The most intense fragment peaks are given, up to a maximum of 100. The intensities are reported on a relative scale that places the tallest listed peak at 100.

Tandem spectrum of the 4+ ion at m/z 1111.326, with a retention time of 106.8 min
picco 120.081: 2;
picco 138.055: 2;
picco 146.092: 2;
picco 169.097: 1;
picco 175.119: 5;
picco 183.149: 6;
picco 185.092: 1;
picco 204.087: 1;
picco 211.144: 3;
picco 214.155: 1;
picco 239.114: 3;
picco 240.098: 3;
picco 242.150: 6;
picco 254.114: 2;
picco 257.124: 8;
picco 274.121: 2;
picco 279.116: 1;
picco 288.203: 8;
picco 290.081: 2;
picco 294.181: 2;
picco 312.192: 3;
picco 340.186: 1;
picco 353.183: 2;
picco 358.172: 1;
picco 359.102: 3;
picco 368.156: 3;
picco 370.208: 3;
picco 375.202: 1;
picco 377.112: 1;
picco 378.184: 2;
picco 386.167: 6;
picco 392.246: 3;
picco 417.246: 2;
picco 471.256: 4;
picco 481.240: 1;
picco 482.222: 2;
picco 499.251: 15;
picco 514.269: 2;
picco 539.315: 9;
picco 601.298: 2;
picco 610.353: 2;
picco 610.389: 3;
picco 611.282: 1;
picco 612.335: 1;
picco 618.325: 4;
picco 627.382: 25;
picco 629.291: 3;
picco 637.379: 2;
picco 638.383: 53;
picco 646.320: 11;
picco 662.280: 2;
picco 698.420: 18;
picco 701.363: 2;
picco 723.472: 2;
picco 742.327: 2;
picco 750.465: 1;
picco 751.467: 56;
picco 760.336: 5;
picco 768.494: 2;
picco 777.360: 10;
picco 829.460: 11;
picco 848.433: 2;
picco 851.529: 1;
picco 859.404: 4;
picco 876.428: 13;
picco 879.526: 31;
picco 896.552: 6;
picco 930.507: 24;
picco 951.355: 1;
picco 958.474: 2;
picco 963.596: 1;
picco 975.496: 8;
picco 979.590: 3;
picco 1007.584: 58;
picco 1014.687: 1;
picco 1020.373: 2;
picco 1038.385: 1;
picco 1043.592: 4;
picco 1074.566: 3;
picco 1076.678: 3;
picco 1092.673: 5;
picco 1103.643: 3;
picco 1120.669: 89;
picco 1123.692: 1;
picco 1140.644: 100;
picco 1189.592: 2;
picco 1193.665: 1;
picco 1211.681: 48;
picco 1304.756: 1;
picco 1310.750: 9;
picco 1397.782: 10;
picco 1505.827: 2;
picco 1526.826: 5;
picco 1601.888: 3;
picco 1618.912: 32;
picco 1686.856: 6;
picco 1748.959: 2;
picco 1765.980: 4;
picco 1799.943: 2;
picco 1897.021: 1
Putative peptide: [+304.2071]-SFVIQQIPSSNLFMVVVDSSC[+57.0215]LC[+57.0215]ESVAPITMAPIEIR (confidence 99%)
Modified residues: a TMTpro tag on the N-terminus, carbamidomethylation on C21 and carbamidomethylation on C23 | Calculated mass: 4441.2730 Da | Explained intensity: 87% | Bond coverage: 27 of 36 | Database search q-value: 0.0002 | From protein: Voltage-dependent calcium channel subunit alpha-2/delta-3 (Cacna2d3, Q8CFG5) | Residues: 991-1027 | Residues whose order the peaks leave open: P8-S9, S10-N11, V15-C21, P33-I34
Marked peaks: {"1140.644": "y10", "1120.669": "b7", "1007.584": "b6", "751.467": "b4", "638.383": "b3", "1211.681": "y11", "1618.912": "b12", "879.526": "b5", "627.382": "y5", "930.507": "y8", "698.420": "y6", "499.251": "int(PSSNL)", "829.460": "y7", "646.320": "int(PSSNLF)", "1397.782": "y13", "539.315": "b2", "1310.750": "y12", "257.124": "int(QQ)", "288.203": "y2", "386.167": "int(PSSN)", "1686.856": "y15", "242.150": "int(IQ)", "183.149": "int(IP-CO)", "175.119": "y1", "1526.826": "y14", "1092.673": "a7", "1043.592": "y9", "1765.980": "b13", "979.590": "a6", "370.208": "int(IQQ)", "1103.643": "b7-NH3", "610.389": "a3", "211.144": "int(IP)", "392.246": "b1", "312.192": "int(PIT)", "359.102": "int(C[+57.0215]ES-H2O)", "1601.888": "b12-NH3", "514.269": "int(PITMA)", "417.246": "y3", "723.472": "a4", "290.081": "int(C[+57.0215]E)", "610.353": "y5-NH3", "1799.943": "y16", "294.181": "int(PIT-H2O)", "1748.959": "b13-NH3", "1505.827": "b11", "378.184": "int(FMV)", "120.081": "immonium F", "274.121": "int(C[+57.0215]L)", "340.186": "int(PIE)", "1193.665": "y11-H2O", "1304.756": "b9", "185.092": "int(PS)", "1897.021": "b14", "279.116": "int(FM)", "851.529": "a5", "375.202": "int(NLF)", "377.112": "int(C[+57.0215]ES)", "214.155": "int(IQ-CO)", "169.097": "int(AP)"}

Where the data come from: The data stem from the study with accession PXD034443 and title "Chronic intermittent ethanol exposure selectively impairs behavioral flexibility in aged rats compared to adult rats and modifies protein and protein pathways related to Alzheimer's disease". Sample organism: Rattus norvegicus. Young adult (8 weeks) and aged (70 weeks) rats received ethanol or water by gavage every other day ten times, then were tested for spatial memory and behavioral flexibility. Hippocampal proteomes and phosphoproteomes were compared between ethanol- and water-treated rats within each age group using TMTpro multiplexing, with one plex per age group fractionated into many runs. Recorded for this sample: material: hippocampus; time: young adult (8 weeks old at start); tmt mix: ethanol gavage and water gavage rats; fraction: 14. Proteins were proteolysed with trypsin. Note that the instrument was Q Exactive HF.